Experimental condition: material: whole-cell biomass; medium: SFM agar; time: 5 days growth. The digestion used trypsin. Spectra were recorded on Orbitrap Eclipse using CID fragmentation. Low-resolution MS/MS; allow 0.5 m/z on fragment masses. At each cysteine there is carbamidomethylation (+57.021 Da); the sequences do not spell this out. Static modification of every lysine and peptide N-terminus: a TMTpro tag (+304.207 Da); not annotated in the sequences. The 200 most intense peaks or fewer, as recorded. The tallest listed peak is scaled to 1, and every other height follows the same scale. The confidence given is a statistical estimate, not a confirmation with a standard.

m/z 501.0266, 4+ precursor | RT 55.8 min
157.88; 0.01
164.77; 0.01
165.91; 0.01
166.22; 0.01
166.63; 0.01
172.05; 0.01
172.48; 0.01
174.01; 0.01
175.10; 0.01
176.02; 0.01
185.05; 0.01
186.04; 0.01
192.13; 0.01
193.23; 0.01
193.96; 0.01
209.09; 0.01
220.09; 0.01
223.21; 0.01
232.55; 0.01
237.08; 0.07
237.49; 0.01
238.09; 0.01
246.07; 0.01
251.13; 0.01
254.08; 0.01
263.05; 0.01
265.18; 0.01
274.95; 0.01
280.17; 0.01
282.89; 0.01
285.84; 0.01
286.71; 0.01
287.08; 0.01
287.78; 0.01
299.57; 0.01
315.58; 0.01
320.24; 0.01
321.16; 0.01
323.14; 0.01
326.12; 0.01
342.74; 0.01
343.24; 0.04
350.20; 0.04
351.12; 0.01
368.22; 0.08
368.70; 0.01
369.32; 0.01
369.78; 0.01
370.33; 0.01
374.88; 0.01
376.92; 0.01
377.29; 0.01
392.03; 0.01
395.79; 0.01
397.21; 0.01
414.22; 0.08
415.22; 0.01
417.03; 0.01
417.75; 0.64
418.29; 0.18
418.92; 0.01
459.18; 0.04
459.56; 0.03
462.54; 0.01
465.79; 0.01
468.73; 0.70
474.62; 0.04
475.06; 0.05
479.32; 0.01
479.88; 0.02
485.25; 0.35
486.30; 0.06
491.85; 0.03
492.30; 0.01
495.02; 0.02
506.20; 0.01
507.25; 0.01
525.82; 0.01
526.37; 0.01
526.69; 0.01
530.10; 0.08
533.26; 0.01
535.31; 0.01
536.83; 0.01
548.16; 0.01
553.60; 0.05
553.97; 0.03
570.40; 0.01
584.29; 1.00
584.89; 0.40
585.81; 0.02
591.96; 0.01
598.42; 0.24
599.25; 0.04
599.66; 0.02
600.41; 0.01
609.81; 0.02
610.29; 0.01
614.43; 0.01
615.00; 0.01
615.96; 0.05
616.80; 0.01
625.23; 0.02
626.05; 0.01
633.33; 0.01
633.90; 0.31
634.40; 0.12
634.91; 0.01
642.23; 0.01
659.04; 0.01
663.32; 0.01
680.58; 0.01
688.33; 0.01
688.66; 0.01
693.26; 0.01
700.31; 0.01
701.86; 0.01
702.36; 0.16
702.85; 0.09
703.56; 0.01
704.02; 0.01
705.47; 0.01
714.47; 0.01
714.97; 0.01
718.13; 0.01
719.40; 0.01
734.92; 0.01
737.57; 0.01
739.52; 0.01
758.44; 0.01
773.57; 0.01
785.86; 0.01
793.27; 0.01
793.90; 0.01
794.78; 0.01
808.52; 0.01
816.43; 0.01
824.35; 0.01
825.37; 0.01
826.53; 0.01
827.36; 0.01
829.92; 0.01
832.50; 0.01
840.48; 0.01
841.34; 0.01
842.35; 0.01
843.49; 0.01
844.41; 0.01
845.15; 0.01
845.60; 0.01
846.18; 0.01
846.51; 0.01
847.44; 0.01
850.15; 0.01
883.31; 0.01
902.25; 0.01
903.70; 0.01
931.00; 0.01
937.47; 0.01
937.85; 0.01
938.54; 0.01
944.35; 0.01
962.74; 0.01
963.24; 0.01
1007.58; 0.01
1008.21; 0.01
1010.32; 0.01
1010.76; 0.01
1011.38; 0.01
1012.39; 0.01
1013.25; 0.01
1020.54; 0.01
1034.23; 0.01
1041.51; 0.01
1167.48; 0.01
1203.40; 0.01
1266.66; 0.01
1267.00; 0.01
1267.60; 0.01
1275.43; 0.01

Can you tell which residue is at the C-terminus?
It is arginine (R).

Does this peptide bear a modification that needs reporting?
No.

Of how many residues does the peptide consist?
15 residues in total.

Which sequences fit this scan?
* LREEGYDVHIAAPAR [99%]

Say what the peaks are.
| m/z | ion |
|---|---|
| 343.24 | y3 |
| 414.22 | y4 |
| 485.25 | y5 |
| 598.42 | y6 |
| 368.22 | y7^2 |
| 417.75 | y8^2 |
| 418.29 | b1 |
| 584.29 | b7^2 |
| 633.90 | b8^2 |
| 702.36 | b9^2 |
| 468.73 | b9^3 |
| 530.10 | b11^3 |
| 553.60 | b12^3 |
| 415.22 | y4 13C |
| 486.30 | y5 13C |
| 599.25 | y6 13C |

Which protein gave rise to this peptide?
ThiJ/PfpI family protein (KY5_3164, A0A291Q977), residues 25 to 39.

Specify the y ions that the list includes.
y3, y4, y5, y6, y7 and y8.